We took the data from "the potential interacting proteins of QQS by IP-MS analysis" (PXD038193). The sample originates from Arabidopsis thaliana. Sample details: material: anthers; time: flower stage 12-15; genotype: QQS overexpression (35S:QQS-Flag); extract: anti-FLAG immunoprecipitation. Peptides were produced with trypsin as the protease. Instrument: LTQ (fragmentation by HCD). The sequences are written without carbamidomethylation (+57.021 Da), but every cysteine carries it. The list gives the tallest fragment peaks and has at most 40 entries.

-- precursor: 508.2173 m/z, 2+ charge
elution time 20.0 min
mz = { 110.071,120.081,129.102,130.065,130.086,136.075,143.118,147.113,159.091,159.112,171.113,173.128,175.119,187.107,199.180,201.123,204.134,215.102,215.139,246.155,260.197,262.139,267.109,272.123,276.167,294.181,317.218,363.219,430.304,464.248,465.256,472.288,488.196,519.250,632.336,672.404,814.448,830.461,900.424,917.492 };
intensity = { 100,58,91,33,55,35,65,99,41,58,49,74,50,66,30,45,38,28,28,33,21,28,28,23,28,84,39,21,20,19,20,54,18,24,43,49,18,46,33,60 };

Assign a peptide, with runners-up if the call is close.
HEDWWDK
Certainty: 95%

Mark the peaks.
147.113 [y1], 262.139 [y2], 267.109 [b2], 129.102 [y1-H2O], 130.086 [y1-NH3], 488.196 [int. DWW], 110.071 [imm H], 159.091 [imm W]